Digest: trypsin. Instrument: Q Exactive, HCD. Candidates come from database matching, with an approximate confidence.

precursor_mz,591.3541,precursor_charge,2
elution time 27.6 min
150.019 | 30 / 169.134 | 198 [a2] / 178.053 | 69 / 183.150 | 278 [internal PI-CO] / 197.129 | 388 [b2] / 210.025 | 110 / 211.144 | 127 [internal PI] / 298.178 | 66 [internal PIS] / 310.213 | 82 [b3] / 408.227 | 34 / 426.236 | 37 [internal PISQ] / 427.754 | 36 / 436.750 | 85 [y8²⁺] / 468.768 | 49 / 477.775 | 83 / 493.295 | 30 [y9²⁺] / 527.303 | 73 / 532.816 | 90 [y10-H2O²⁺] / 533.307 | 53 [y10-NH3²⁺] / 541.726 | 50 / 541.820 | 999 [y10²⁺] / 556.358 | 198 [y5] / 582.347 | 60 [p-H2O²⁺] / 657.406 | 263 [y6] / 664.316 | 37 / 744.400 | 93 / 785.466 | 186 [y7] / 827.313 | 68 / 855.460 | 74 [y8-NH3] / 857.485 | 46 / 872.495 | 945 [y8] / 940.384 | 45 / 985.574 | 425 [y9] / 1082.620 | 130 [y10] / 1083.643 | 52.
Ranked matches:
#1 VPISQTGPVRK (99%)
Modifications: none
Formula: C52H92N16O15
Bonds covered: 6 of 10
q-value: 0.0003
Measured neutral mass: 1180.694 Da
Order not shown by the fragments: G7-K11